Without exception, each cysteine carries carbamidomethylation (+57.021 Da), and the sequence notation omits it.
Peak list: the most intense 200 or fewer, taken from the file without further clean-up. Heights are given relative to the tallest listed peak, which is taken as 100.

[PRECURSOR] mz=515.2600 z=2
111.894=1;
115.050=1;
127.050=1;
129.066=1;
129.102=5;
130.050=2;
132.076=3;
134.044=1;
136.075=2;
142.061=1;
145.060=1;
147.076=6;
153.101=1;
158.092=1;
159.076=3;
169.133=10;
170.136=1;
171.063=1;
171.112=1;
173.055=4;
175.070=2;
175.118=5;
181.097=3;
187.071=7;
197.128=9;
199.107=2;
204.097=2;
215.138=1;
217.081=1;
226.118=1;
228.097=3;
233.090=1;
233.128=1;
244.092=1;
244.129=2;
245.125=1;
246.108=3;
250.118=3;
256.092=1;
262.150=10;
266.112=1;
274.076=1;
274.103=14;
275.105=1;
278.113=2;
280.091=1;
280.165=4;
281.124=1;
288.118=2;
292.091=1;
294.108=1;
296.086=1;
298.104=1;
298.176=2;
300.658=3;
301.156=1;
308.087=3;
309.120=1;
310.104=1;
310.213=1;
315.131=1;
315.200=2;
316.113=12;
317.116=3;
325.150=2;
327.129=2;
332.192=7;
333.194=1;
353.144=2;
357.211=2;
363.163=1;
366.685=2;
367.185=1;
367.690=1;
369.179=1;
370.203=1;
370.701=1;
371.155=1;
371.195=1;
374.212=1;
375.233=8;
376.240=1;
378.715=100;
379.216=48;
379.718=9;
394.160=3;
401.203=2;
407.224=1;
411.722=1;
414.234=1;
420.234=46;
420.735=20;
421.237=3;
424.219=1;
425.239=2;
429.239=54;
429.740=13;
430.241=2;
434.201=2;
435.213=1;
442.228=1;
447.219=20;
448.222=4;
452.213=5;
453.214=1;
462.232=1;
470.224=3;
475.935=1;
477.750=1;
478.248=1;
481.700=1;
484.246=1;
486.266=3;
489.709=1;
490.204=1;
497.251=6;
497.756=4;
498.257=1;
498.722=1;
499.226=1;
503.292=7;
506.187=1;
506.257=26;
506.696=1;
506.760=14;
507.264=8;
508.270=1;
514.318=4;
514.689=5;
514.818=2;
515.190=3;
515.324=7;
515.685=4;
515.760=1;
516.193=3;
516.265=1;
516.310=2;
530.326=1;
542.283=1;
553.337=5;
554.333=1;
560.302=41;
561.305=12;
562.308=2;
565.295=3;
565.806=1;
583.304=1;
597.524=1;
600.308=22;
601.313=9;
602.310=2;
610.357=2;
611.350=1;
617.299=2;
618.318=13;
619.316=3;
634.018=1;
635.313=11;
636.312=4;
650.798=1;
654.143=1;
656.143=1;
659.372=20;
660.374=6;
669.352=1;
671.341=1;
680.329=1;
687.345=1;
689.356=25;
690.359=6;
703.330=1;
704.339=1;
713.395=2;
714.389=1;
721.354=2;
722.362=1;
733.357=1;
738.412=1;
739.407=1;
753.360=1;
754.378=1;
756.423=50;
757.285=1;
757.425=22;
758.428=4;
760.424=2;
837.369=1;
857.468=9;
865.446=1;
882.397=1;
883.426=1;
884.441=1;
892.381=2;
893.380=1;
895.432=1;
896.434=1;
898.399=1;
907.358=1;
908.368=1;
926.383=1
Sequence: GDTPVLDKGQ (prob. 90%)
Elemental formula: C43H72N12O17
Calculated mass: 1028.5138 Da
Precursor mass error: -8.1 ppm
Matched intensity: 68%
Cleavages seen: 8 of 9
Source protein: C-Jun-amino-terminal kinase-interacting protein 3 (MAPK8IP3, Q9UPT6)
Neutral mass: 1028.505 Da
Order not shown by the fragments: G1-D2
Matched peaks: 129.066 [y1-H2O], 130.050 [y1-NH3], 145.060 [a2], 147.076 [y1], 169.133 [internal-PV-CO], 170.136 [internal-PV-CO M+1], 171.112 [internal-TP-CO], 173.055 [b2], 181.097 [internal-TP-H2O], 187.071 [y2-NH3], 197.128 [internal-PV], 199.107 [internal-TP], 204.097 [y2], 217.081 [internal-DT], 244.129 [internal-DK], 246.108 [a3], 256.092 [b3-H2O], 274.103 [b3], 275.105 [b3 M+1], 280.165 [internal-TPV-H2O], 298.176 [internal-TPV], 310.213 [internal-PVL], 332.192 [y3], 333.194 [y3 M+1], 353.144 [b4-H2O], 357.211 [internal-LDK], 370.203 [y7-NH3++], 371.155 [b4], 378.715 [y7++], 379.216 [y7++ M+1], 379.718 [y7++ M+2], 414.234 [internal-LDKG], 420.234 [y8-H2O++], 420.735 [y8-H2O++ M+1], 421.237 [y8-H2O++ M+2], 425.239 [internal-PVLD], 429.239 [y8++], 429.740 [y8++ M+1], 430.241 [y8++ M+2], 442.228 [b9++], 447.219 [y4], 448.222 [y4 M+1], 452.213 [b5-H2O], 453.214 [b5-H2O M+1], 470.224 [b5], 477.750 [y9-H2O++], 478.248 [y9-H2O++ M+1], 506.257 [parent-H2O++], 506.760 [parent-H2O++ M+1], 507.264 [parent-H2O++ M+2], 553.337 [internal-PVLDK], 560.302 [y5], 561.305 [y5 M+1], 562.308 [y5 M+2], 565.295 [b6-H2O], 583.304 [b6], 610.357 [internal-PVLDKG], 659.372 [y6], 660.374 [y6 M+1], 680.329 [b7-H2O], 738.412 [y7-H2O], 756.423 [y7], 757.425 [y7 M+1], 758.428 [y7 M+2], 857.468 [y8], 865.446 [b9-H2O]

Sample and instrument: The biological material was derived from Homo sapiens. The experiment used HCD for fragmentation.